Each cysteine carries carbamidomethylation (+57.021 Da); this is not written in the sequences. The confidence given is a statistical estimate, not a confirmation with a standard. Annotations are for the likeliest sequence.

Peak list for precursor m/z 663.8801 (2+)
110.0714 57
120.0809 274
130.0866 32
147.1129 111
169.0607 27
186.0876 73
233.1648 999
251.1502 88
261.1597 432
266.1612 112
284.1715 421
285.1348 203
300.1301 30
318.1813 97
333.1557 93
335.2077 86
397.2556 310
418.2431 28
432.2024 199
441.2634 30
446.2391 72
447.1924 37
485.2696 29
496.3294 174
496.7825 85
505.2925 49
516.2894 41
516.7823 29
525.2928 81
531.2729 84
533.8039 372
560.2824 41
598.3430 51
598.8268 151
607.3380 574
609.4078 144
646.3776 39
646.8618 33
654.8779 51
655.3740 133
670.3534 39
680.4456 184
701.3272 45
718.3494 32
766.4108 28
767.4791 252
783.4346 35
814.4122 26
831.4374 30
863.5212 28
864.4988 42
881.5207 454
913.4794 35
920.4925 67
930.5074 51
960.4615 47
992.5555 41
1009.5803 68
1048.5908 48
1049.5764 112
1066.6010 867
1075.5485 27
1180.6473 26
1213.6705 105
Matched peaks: 147.1129 y1, 284.1715 y2, 397.2556 y3, 496.3294 y4, 609.4078 y5, 680.4456 y6, 767.4791 y7, 881.5207 y8, 441.2634 y8 2+, 1009.5803 y9, 505.2925 y9 2+, 1066.6010 y10, 533.8039 y10 2+, 1213.6705 y11, 607.3380 y11 2+, 261.1597 b2, 318.1813 b3, 446.2391 b4, 560.2824 b5, 718.3494 b7, 831.4374 b8, 930.5074 b9, 1180.6473 b11, 130.0866 y1-NH3, 266.1612 y2-H2O, 864.4988 y8-NH3, 992.5555 y9-NH3, 496.7825 y9-NH3 2+, 1048.5908 y10-H2O, 1049.5764 y10-NH3, 525.2928 y10-NH3 2+, 598.8268 y11-NH3 2+, 701.3272 b7-NH3, 814.4122 b8-NH3, 913.4794 b9-NH3, 233.1648 a2, 418.2431 a4, 654.8779 parent-H2O 2+, 186.0876 int(GQ), 251.1502 int(IH), 300.1301 int(GQN), 333.1557 int(FGQ), 110.0714 Imm-H, 120.0809 Imm-F
Leading candidate: IFGQNSALVIHK (firm)
Modified residues: none; Chemical formula: C61H99N17O16; Theoretical neutral mass: 1325.7456 Da; Mass error: +0.1 ppm; Share of listed intensity explained: 85%; Cleavages seen: 11 of 11; Measured neutral mass: 1325.746 Da; Residues whose order the peaks leave open: none

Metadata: Recorded for this sample: run type: standard. Fragmentation was done with HCD. Material: synthetic peptides.